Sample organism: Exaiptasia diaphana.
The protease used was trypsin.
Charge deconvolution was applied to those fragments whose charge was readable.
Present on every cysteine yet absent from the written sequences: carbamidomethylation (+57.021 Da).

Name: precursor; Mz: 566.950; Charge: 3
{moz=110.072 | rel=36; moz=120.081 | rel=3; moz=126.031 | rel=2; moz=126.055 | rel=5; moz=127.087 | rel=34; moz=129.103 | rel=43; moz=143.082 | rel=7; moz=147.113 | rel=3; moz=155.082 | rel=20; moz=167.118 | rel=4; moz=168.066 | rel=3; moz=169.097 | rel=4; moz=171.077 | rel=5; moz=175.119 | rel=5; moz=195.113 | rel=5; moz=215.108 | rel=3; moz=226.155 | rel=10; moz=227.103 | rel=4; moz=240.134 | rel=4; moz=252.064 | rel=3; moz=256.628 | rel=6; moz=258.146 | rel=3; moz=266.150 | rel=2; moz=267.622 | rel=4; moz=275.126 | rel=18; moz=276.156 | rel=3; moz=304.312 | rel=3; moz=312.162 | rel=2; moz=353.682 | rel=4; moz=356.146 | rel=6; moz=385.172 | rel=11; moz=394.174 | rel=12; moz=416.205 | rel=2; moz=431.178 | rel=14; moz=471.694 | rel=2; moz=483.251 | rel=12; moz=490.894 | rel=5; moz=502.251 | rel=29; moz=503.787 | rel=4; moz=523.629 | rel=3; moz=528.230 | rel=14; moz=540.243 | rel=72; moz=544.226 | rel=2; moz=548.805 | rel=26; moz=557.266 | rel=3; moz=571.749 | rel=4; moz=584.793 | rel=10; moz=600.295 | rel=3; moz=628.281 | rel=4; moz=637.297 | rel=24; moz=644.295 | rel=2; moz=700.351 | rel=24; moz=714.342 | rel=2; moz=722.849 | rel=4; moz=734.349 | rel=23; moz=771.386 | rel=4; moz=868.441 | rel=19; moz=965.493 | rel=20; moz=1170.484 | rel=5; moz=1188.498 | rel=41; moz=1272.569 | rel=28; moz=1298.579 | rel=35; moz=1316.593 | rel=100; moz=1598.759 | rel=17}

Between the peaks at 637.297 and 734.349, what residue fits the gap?
The gap equals 97.052 and corresponds to proline (P), which has a residue mass of 97.053.

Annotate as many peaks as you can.
imm(H) = 110.072 | y1-H2O = 129.103 | y1 = 147.113 | y2-H2O = 258.146 | internal PPA = 266.150 | b2 = 275.126 | y2 = 276.156 | internal PEE = 356.146 | b3-H2O = 394.174 | b7²⁺ = 416.205 | y9²⁺ = 483.251 | y4 = 502.251 | b4 = 540.243 | b5 = 637.297 | y6 = 700.351 | b6 = 734.349 | y7 = 771.386 | y8 = 868.441 | y9 = 965.493

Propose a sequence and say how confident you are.
HHHQPPPPAPTPEEK
Probability correct: 99%
Next best: none

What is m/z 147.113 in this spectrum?
At m/z 147.113 the ion is y1, which denotes the last residue (K), charge 1+.

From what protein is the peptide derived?
Death-associated protein 1 (A0A913XNG4), residues 29 to 43 (shared; other genes: 1).

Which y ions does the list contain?
y1, y2, y4, y6, y7, y8 and y9.